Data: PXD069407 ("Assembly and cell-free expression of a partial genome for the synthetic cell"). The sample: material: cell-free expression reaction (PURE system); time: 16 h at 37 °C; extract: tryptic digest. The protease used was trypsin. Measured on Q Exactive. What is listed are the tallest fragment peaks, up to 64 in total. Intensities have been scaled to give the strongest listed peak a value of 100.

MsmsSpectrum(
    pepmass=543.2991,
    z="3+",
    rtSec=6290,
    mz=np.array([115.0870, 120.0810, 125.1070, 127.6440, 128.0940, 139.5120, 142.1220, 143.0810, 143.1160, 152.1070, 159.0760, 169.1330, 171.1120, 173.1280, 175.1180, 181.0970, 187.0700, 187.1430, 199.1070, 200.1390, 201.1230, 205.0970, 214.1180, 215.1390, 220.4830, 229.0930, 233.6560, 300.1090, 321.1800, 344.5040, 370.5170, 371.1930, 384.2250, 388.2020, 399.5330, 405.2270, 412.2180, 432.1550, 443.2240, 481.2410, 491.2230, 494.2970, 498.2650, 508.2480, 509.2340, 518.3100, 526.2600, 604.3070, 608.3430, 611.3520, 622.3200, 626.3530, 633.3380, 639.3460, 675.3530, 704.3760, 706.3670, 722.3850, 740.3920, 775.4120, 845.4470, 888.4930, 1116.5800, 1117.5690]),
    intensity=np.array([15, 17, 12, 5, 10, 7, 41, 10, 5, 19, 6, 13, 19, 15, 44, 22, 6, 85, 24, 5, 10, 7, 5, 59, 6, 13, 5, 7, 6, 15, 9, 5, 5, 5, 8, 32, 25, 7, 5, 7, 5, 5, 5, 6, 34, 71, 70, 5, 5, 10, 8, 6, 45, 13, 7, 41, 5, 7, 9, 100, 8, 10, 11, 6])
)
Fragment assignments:
y1: 175.12
y3: 405.23
y4: 518.31
y5: 633.34
y6: 704.38
y7: 775.41
y8: 888.49
y10: 1116.58
b2: 215.14
b6: 626.35
b7: 740.39
y3-NH3: 388.20
b5-H2O: 494.30
b6-H2O: 608.34
b7-H2O: 722.39
a2: 187.14
internal AA-CO: 115.09
internal AA: 143.08
internal AD-CO: 159.08
internal TP-CO: 171.11
internal TV-CO: 173.13
internal TP-H2O: 181.10
internal AD: 187.07
internal TP: 199.11
internal TV: 201.12
internal VN: 214.12
internal NN: 229.09
internal IAAD: 371.19
internal PTVN: 412.22
internal PTVNN: 526.26
internal PTVNNI: 639.35
Likeliest peptide: LTPTVNNIAADLMVR
Confidence in the match: 99%
Other possibilities: none close
Molecular formula: C70H122N20O22S
Bond coverage: 10 of 14
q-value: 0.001
Source protein: Glycerol-3-phosphate acyltransferase (plsB, P58130)
Residues: 501-515
Observed mass: 1626.875 Da